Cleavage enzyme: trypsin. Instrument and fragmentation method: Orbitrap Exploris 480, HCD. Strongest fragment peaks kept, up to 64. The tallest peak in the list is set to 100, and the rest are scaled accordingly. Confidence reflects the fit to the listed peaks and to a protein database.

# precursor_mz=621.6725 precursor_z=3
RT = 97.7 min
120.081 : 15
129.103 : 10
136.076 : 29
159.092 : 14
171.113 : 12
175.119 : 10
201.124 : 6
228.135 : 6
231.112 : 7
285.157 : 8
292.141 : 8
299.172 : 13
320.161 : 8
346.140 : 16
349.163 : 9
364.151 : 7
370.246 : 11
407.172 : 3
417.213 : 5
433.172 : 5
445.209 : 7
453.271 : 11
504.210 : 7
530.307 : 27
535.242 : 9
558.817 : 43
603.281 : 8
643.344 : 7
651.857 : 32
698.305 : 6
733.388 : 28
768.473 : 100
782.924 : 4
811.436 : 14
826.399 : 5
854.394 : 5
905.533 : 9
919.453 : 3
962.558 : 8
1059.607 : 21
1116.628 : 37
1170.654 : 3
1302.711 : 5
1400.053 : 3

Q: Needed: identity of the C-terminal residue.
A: R, that is, arginine.

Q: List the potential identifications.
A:
  AGIGVYWGPGHPLNVGIR, confident, 99%

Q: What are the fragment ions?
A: 136.076 is imm. Y, 159.092 is imm. W, 171.113 is internal GI, 175.119 is y1, 228.135 is internal LN, 292.141 is internal PGH, 299.172 is b4, 320.161 is internal GVY, 349.163 is internal GPGH, 407.172 is internal YWG, 453.271 is y8++, 530.307 is y10++, 558.817 is y11++, 643.344 is y12-NH3++, 651.857 is y12++, 733.388 is y13++, 768.473 is y7, 782.924 is y14++, 811.436 is y15++, 905.533 is y8, 962.558 is y9, 1059.607 is y10, 1116.628 is y11, 1302.711 is y12

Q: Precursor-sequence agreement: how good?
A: Taking 621.6723 as the calculated m/z, the error equals +0.3 ppm.

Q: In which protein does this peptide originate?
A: Ribonuclease H1 (RNASEH1, O60930), residues 158 to 175.

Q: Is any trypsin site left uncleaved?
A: No missed sites.

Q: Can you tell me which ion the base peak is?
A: The ion observed at m/z 768.473 is y7. It represents the last 7 residues (PLNVGIR), charge 1+.